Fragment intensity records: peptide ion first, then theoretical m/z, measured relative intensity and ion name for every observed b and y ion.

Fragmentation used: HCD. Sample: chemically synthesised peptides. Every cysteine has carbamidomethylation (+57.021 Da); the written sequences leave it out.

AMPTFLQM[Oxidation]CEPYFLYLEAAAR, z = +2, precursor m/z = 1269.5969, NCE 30
{1313.689, 100.0%} y11
{793.420, 51.1%} y7
{388.230, 44.1%} y4
{630.357, 34.9%} y6
{517.273, 33.6%} y5
{906.504, 28.8%} y8
{1053.573, 22.2%} y9
{1442.731, 20.3%} y12
{317.193, 20.1%} y3
{175.119, 19.1%} y1
{1602.762, 17.6%} y13
{661.338, 15.8%} b6
{246.156, 14.6%} y2
{548.254, 13.6%} b5
{789.396, 8.7%} b7
{1749.797, 5.1%} y14
{203.085, 3.9%} b2
{1168.558, 3.7%} y19^2
{401.185, 3.2%} b4

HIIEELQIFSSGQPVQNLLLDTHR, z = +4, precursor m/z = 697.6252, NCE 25
{832.939, 100.0%} y15^2
{863.462, 77.6%} b7
{906.474, 76.1%} y16^2
{653.367, 52.8%} y11^2
{789.423, 39.7%} y14^2
{622.320, 37.1%} b5
{488.777, 33.2%} b8^2
{745.907, 32.7%} y13^2
{976.546, 32.1%} b8
{963.016, 30.3%} y17^2
{432.235, 29.0%} b7^2
{368.205, 25.3%} b6^2
{735.404, 24.2%} b6
{604.651, 15.0%} y16^3
{562.311, 11.4%} b9^2
{641.337, 10.1%} y5
{1305.727, 9.1%} y11
{717.397, 7.6%} y12^2
{528.253, 7.4%} y4
{754.421, 7.4%} y6
{605.827, 7.1%} b10^2
{642.346, 6.0%} y17^3
{413.226, 4.8%} y3
{493.277, 4.8%} b4
{251.150, 3.8%} b2
{175.119, 3.8%} y1
{1109.606, 3.6%} y9
{981.548, 3.2%} y8
{1123.615, 3.2%} b9
{555.307, 2.5%} y9^2
{685.032, 2.5%} y18^3
{1027.045, 2.3%} y18^2
{312.178, 2.0%} y2
{311.663, 2.0%} b5^2
{867.505, 1.9%} y7
{364.234, 1.7%} b3
{846.450, 1.7%} y22^3
{435.914, 1.6%} y11^3
{555.629, 1.5%} y15^3

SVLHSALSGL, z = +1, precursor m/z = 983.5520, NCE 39
{437.251, 100.0%} b4
{187.108, 81.9%} b2
{524.283, 81.3%} b5
{595.320, 40.6%} b6
{708.404, 20.1%} b7
{300.192, 19.1%} b3

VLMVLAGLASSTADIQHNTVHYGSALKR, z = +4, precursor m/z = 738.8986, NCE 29
{213.160, 100.0%} b2
{344.198, 71.7%} y9^3
{344.200, 71.7%} b3
{776.068, 43.1%} y22^3
{1043.027, 39.9%} y19^2
{799.747, 38.5%} y23^3
{1078.546, 34.8%} y20^2
{719.366, 28.0%} y20^3
{837.442, 27.8%} y24^3
{870.465, 27.1%} y25^3
{905.471, 23.6%} y16^2
{443.269, 22.7%} b4
{999.511, 19.6%} y18^2
{695.687, 19.4%} y19^3
{175.119, 18.5%} y1
{955.995, 15.2%} y17^2
{466.259, 14.8%} y8^2
{1080.068, 14.0%} b21^2
{812.439, 13.8%} y14^2
{869.953, 13.7%} y15^2
{720.381, 13.5%} b21^3
{1163.599, 12.8%} y22^2
{757.061, 11.0%} y21^3
{1199.117, 9.5%} y23^2
{931.511, 9.2%} y8
{631.389, 8.8%} y6
{755.897, 8.7%} y13^2
{623.339, 8.1%} y11^2
{691.868, 7.3%} y12^2
{556.353, 7.3%} b5
{627.390, 7.0%} b6
{914.145, 6.3%} y26^3
{1135.088, 5.8%} y21^2
{1255.659, 4.7%} y24^2
{311.175, 4.5%} y8^3
{666.677, 4.3%} y18^3
{637.666, 4.1%} y17^3
{603.983, 2.8%} y16^3
{684.411, 2.4%} b7

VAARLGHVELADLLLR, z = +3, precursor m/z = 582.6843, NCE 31
{467.267, 100.0%} b9^2
{353.211, 75.1%} b7^2
{705.415, 46.5%} b7
{942.562, 40.6%} y8
{700.435, 39.2%} y6
{402.746, 34.6%} b8^2
{813.519, 34.4%} y7
{523.809, 31.9%} b10^2
{629.398, 26.3%} y5
{514.371, 19.7%} y4
{616.841, 18.2%} b12^2
{175.119, 15.6%} y1
{823.989, 14.2%} y15^2
{788.470, 10.4%} y14^2
{559.327, 10.3%} b11^2
{171.113, 9.0%} b2
{401.287, 7.0%} y3
{568.357, 5.9%} b6
{673.383, 5.9%} b13^2
{1041.630, 5.6%} y9
{288.203, 4.1%} y2
{933.526, 2.9%} b9
{729.925, 2.6%} b14^2
{804.484, 2.6%} b8
{618.359, 2.6%} y11^2
{398.251, 2.5%} b4
{521.319, 2.3%} y9^2
{242.150, 1.7%} b3
{407.263, 1.2%} y7^2

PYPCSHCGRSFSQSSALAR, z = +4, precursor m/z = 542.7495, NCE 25
{636.625, 100.0%} y17^3
{690.979, 14.6%} y18^3
{261.123, 9.2%} b2
{713.846, 3.2%} y13^2
{522.219, 2.8%} b13^3
{517.309, 2.5%} y5
{430.277, 2.2%} y4
{551.230, 2.2%} b14^3
{604.341, 2.2%} y6
{825.892, 2.0%} y15^2
{905.907, 1.8%} y16^2
{782.825, 1.6%} b13^2
{633.831, 1.6%} y12^2
{359.240, 1.4%} y3
{521.920, 0.5%} y14^3
{175.119, 0.5%} y1
{246.156, 0.5%} y2
{718.795, 0.5%} b12^2
{259.158, 0.3%} y5^2

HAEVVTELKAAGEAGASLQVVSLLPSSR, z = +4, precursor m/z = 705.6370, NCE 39
{446.236, 100.0%} y4
{759.436, 98.2%} y7
{175.119, 74.5%} y1
{858.504, 64.1%} y8
{559.320, 51.1%} y5
{209.103, 43.6%} b2
{437.214, 34.5%} b4
{879.457, 34.3%} b8
{536.283, 32.1%} b5
{766.373, 28.3%} b7
{732.378, 26.8%} b15^2
{957.573, 24.3%} y9
{811.413, 22.8%} b17^2
{668.349, 17.9%} b13^2
{703.867, 17.5%} b14^2
{338.146, 16.1%} b3
{767.897, 15.9%} b16^2
{637.330, 14.6%} b6
{871.476, 12.4%} y18^2
{280.164, 11.9%} y5^2
{1085.631, 11.4%} y10
{349.183, 9.9%} y3
{219.111, 7.1%} b4^2
{504.280, 6.2%} b9^2

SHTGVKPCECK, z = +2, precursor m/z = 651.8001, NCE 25
{225.098, 100.0%} b2
{1078.502, 85.7%} y9
{693.269, 53.1%} y5
{977.454, 48.5%} y8
{307.143, 40.6%} y2
{326.146, 39.6%} b3
{539.755, 27.4%} y9^2
{147.113, 25.0%} y1
{996.457, 24.5%} b9
{482.236, 24.2%} b5

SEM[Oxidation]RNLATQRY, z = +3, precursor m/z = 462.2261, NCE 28
{567.289, 100.0%} y4
{638.326, 45.4%} y5
{584.798, 42.5%} y9^2
{634.261, 25.3%} b5
{374.176, 21.3%} b6^2
{466.241, 19.1%} y3
{317.634, 13.4%} b5^2
{217.082, 13.4%} b2
{747.345, 8.4%} b6
{649.320, 7.5%} y10^2
{511.281, 6.5%} y8^2
{284.148, 6.5%} y4^2
{409.695, 3.5%} b7^2
{338.182, 3.4%} y2
{818.383, 2.9%} b7
{602.299, 2.4%} b10^2
{182.081, 2.3%} y1
{520.218, 2.1%} b4
{751.410, 1.9%} y6
{319.666, 1.9%} y5^2
{460.219, 1.2%} b8^2
{260.613, 1.0%} b4^2
{364.117, 0.5%} b3
{865.453, 0.5%} y7
{376.208, 0.4%} y6^2
{233.624, 0.4%} y3^2

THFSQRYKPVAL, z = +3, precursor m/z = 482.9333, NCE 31
{239.114, 100.0%} b2
{604.843, 70.8%} y10^2
{132.102, 43.3%} y1
{203.139, 37.4%} y2
{524.770, 21.0%} b8^2
{386.182, 18.3%} b3
{622.830, 15.6%} b10^2
{573.296, 13.7%} b9^2
{531.309, 11.5%} y9^2
{658.349, 10.5%} b11^2
{399.260, 9.8%} y4
{673.372, 8.2%} y11^2
{1048.532, 6.1%} b8
{379.191, 3.6%} b6^2
{460.722, 3.1%} b7^2
{920.437, 2.9%} b7
{757.374, 1.7%} b6
{1061.610, 1.4%} y9
{473.214, 1.1%} b4
{527.355, 0.9%} y5
{1208.679, 0.9%} y10

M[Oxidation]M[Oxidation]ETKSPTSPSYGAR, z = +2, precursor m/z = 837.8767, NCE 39
{935.458, 100.0%} y9
{1022.490, 77.5%} y10
{650.326, 23.4%} y6
{1150.585, 22.7%} y11
{295.078, 18.6%} b2
{1251.633, 15.3%} y12
{175.119, 14.9%} y1
{737.358, 11.5%} y7
{838.405, 10.7%} y8
{1380.675, 8.6%} y13
{303.178, 6.0%} y3
{424.121, 4.8%} b3
{466.241, 4.7%} y4
{468.233, 2.9%} y9^2
{553.273, 2.6%} y5
{575.796, 2.5%} y11^2
{525.168, 2.5%} b4
{246.156, 1.9%} y2
{626.320, 1.6%} y12^2

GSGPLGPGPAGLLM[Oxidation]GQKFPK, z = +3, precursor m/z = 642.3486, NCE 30
{757.413, 100.0%} y15^2
{244.166, 87.7%} y2
{728.903, 65.9%} y14^2
{704.409, 37.0%} y6
{412.219, 36.4%} b5
{851.444, 34.9%} y7
{848.426, 34.9%} b11
{299.135, 26.9%} b4
{961.510, 26.9%} b12
{623.315, 26.5%} b8
{651.866, 25.2%} y12^2
{147.113, 23.7%} y1
{391.234, 22.2%} y3
{841.440, 21.5%} b18^2
{813.955, 18.0%} y16^2
{469.241, 17.0%} b6
{426.226, 16.8%} y7^2
{964.528, 16.0%} y8
{482.768, 15.7%} y8^2
{680.376, 15.3%} y13^2
{1134.634, 11.3%} y10
{791.405, 8.8%} b10
{567.821, 8.7%} y10^2
{519.329, 6.8%} y4
{1302.724, 6.5%} y12
{352.708, 5.3%} y6^2
{767.906, 5.1%} b17^2
{566.293, 4.5%} b7
{539.310, 3.1%} y9^2